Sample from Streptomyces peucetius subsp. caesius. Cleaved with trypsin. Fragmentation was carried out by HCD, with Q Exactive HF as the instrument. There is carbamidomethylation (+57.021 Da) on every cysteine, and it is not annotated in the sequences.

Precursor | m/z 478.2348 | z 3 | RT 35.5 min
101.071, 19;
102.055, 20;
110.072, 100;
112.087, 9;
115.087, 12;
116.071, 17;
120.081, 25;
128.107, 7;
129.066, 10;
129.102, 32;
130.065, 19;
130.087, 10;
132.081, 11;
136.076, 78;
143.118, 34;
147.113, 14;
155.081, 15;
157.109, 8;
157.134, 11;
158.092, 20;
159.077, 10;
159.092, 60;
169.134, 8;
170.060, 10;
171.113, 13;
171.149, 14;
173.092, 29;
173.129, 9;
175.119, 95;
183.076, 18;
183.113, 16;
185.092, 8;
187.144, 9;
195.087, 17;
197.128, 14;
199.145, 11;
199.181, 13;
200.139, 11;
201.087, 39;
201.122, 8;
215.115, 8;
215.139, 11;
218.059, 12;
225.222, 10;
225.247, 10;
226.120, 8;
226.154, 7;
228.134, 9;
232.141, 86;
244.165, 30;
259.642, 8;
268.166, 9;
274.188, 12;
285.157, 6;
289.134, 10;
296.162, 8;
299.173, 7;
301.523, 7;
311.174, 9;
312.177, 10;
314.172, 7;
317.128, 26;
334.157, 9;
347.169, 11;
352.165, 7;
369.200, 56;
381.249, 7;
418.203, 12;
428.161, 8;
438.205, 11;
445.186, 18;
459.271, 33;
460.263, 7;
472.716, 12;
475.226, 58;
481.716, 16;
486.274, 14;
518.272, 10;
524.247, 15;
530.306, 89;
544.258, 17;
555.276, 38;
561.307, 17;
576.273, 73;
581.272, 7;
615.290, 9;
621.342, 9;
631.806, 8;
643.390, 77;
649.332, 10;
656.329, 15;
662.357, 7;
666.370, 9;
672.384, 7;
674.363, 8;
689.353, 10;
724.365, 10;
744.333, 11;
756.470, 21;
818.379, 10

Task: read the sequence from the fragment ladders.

The precursor appears at m/z 478.2348 with charge 3+; its neutral mass is 1431.683 Da.

y series from the C-terminal end, starting value H2O + H+ (19.018):
y1 175.119: +156.101 = R
y2 232.141: +57.022 = G
y3 347.169: +115.028 = D
y4 418.203: +71.034 = A
y5 475.226: +57.023 = G
y6 576.273: +101.047 = T
y7 689.353: +113.080 = L/I
Step from the final y ion to the whole peptide (MH+): 743.34 = residues not identified by this step

b ions in order from the N-terminus, measured from a proton (1.007):
b2 218.059: +217.052 = possibly C(+57.02) + G (order not shown)
b3 317.128: +99.069 = V
b4 445.186: +128.058 = Q
b5 544.258: +99.072 = V
b6 615.290: +71.032 = A
b7 744.333: +129.043 = E

Combined: (217.052 Da)VQVAELTGADGR. These steps give only the mass of each gap. Mass does not tell L from I, so L stands for either.

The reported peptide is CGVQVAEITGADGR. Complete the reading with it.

217.052 = C(+57.02)G (calculated 217.052)
Calculated mass 1431.678 Da; observed 1431.683 Da.

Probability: 99%
Fragment ions:
y(1)	175.119
y(2)	232.141
y(3)	347.169
y(4)	418.203
y(5)	475.226
y(6)	576.273
y(7)	689.353
b(2)	218.059
b(3)	317.128
b(4)	445.186
b(5)	544.258
b(6)	615.290
b(7)	744.333
y(1)-H2O	157.109
y(1)-NH3	158.092
y(2)-NH3	215.115
b(4)-NH3	428.161
a(3)	289.134
GVQ internal	285.157
QVA internal	299.173
immonium Q	101.071
immonium E	102.055
immonium R-NH3	112.087
Probably co-isolated: EAILANAVR, charge 2, m/z 478.78; its peaks: b(2) 201.087, y(2) 274.188, b(3) 314.172, y(4) 459.271, y(5) 530.306, y(6) 643.390, y(7) 756.470